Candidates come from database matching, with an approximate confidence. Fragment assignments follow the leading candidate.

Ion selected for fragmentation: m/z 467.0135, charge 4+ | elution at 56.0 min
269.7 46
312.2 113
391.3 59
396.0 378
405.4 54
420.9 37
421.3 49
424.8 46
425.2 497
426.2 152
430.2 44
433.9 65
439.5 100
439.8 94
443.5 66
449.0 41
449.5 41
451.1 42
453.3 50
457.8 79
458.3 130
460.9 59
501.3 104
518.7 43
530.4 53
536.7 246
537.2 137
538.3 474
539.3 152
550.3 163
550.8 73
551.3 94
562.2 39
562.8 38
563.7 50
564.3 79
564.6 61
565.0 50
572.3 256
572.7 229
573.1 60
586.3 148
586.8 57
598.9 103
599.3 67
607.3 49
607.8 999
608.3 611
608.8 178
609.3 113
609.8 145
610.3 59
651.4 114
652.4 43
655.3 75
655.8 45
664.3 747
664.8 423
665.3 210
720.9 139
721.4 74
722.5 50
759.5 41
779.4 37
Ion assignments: 312.2 [y2+ +HR] | 425.2 [y3+ +L] | 538.3 [y4+ +I] | 651.4 [y5+ +L] | 536.7 [b8++] | 572.3 [b9++ +A] | 607.8 [b10++ +A] | 664.3 [b11++ +L] | 720.9 [b12++ +I] | 598.9 [b10-H2O++] | 426.2 [y3+ isotope] | 539.3 [y4+ isotope] | 652.4 [y5+ isotope]
Top candidate: [TMTpro]-VGSGHSNEAALILHR
Est. probability: 0.99
Modified residues: a TMTpro tag on the N-terminus | Monoisotopic mass: 1864.0240 Da | Precursor mass error: +0.5 ppm | Matched intensity: 44% | Bond coverage: 6 of 14

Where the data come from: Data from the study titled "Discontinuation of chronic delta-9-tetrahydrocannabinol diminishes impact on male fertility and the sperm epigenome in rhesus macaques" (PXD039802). Sample organism: Macaca mulatta. Sample details: run type: fraction series; material: seminal fluid; mixed conditions: pre-THC, moderate THC, heavy THC and post-discontinuation samples plus pooled reference. Digestion: trypsin. Tandem mass spectra were obtained on Orbitrap Fusion. Fragment m/z values are accurate only to about 0.5.